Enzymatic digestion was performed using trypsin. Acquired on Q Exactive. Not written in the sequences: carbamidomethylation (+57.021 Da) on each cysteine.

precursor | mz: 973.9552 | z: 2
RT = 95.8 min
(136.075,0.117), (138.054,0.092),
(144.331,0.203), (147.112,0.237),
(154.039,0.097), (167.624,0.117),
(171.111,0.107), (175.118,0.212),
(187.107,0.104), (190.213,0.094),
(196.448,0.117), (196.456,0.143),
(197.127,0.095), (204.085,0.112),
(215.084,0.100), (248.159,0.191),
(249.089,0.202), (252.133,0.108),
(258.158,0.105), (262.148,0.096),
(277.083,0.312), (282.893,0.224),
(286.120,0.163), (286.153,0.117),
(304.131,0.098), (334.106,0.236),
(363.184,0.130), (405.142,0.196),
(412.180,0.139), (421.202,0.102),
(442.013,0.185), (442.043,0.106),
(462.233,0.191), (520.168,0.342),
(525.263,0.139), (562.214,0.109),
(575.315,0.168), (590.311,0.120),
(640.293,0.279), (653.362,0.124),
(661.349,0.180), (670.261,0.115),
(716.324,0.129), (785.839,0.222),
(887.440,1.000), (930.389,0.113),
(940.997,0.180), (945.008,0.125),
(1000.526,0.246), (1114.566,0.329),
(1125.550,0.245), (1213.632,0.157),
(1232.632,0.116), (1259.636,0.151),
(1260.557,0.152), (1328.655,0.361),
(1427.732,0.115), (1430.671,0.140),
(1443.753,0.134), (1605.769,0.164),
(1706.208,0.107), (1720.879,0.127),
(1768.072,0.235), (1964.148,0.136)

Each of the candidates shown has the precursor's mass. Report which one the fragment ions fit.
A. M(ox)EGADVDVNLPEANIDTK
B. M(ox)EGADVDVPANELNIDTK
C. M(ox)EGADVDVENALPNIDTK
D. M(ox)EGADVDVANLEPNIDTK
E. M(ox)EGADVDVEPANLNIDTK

Option A, M(ox)EGADVDVNLPEANIDTK. Matched b and y fragment ions: 15 for A, 13 for B, 13 for C, 13 for D and 12 for E.

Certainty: 0.99
Fragment annotation: 147.112 -> y1; 248.159 -> y2; 363.184 -> y3; 590.311 -> y5; 661.349 -> y6; 887.440 -> y8; 1000.526 -> y9; 1114.566 -> y10; 1213.632 -> y11; 1328.655 -> y12; 1427.732 -> y13; 277.083 -> b2; 334.106 -> b3; 405.142 -> b4; 520.168 -> b5; 670.261 -> b7-CH4SO; 249.089 -> a2; 412.180 -> int. PEAN; 525.263 -> int. PEANI; 640.293 -> int. PEANID